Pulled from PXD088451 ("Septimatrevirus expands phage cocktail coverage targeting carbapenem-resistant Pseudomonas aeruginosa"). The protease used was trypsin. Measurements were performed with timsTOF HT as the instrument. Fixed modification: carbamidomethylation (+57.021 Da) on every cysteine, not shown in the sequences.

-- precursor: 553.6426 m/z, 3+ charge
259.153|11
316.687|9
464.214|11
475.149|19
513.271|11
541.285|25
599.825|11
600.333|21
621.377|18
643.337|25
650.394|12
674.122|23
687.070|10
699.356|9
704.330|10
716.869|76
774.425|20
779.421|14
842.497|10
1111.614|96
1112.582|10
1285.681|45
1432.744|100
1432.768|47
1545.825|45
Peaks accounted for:
y7	842.50
y10 +PGD	1111.61
y11(2+) +S	599.83
y12 +S	1285.68
y12(2+)	643.34
y13 +F	1432.74
y13(2+)	716.87
y14 +L	1545.83
Interpretation: LLFSSPGDERPSLIK
How sure: 90%
Could also be: none close
Chemical formula: C75H123N19O23 | Precursor error: +1.2 ppm | Intensity explained: 59% | Backbone bonds with an ion: 6 of 14 | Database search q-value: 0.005 | Order taken from the database: P6-D8, E9-K15